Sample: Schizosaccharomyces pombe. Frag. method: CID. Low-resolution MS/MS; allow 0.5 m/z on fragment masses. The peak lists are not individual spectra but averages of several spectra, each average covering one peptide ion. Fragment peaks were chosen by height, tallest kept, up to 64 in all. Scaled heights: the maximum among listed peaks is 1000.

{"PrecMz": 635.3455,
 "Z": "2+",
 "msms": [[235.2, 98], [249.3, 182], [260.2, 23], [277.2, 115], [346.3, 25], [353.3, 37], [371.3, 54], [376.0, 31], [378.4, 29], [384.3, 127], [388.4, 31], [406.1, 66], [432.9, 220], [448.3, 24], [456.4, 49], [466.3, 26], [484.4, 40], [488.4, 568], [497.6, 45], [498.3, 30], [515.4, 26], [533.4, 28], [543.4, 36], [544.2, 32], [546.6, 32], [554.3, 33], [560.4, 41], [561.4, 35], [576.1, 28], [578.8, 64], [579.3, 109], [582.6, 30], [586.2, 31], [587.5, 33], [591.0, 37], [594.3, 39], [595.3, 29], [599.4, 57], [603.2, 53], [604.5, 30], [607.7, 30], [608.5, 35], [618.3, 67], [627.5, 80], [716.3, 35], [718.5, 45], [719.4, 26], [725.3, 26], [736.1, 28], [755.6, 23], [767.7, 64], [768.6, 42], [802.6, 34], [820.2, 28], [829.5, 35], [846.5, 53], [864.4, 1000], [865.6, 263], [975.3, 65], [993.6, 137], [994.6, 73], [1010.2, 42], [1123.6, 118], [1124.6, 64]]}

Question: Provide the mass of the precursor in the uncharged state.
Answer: It is 1268.676 Da, since (m/z − 1.00728) × 2 gives that value.

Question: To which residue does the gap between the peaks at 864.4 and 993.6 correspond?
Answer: Gap: 129.2 | Match: glutamate (E) | Residue mass: 129.0

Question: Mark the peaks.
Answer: 249.3 = a2; 260.2 = y2; 277.2 = b2; 384.3 = y7++; 406.1 = b3; 432.9 = y8++; 488.4 = y9-H2O++; 515.4 = y5-H2O; 533.4 = y5; 579.3 = y10++; 846.5 = y8-H2O; 864.4 = y8; 865.6 = y8 isotope; 993.6 = y9; 994.6 = y9 isotope; 1123.6 = b10; 1124.6 = b10 isotope

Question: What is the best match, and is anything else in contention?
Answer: LYEPHPTTAIK
P(correct): 99%
Competing matches: none found

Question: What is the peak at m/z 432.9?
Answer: The ion at m/z 432.9 is y8++, corresponding to the last 8 residues (PHPTTAIK), charge 2+.

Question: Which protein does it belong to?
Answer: Multifunctional protein ura1 (ura1, Q09794), residues 246 to 256.

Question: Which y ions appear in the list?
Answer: y2, y5, y7, y8, y9 and y10.

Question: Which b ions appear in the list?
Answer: b2, b3 and b10.